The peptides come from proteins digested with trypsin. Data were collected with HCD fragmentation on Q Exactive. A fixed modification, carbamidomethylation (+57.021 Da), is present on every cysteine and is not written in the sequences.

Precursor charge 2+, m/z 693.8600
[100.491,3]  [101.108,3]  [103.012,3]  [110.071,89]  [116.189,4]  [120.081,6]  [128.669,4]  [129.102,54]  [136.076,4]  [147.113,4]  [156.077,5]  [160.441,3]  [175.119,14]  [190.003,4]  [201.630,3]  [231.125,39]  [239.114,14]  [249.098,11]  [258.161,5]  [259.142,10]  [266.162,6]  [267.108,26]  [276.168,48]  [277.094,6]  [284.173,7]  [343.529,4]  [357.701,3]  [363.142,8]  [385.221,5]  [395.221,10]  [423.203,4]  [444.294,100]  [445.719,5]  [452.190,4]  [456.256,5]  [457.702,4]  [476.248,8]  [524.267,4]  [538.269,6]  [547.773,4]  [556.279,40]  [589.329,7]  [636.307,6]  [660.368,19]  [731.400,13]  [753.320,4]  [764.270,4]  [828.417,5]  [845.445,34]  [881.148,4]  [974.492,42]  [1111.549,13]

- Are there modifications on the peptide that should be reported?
  None to report.

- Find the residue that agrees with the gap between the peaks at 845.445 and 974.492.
  A residue mass of 129.043, that of glutamate (E), matches the observed gap of 129.047.

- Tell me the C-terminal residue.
  It is arginine (R).

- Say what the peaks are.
  y1 175.119; y4 476.248; y5 589.329; y6 660.368; y7 731.400; y8 845.445; y9 974.492; b2 276.168; b10 1111.549; b10 2+ 556.279; y8-NH3 828.417; b2-H2O 258.161; b2-NH3 259.142; b3-H2O 395.221; b4-H2O 524.267; b10-NH3 2+ 547.773; internal-HE-CO 239.114; internal-HE-H2O 249.098; internal-KH 266.162; internal-HE 267.108; internal-HENA 452.190; imm(K) 101.108; imm(H) 110.071; imm(F) 120.081

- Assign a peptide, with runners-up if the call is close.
  1. FKHENAALAETR - very high, 99%

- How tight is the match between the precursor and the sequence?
  With a calculated m/z of 693.8599, the error comes to +0.2 ppm.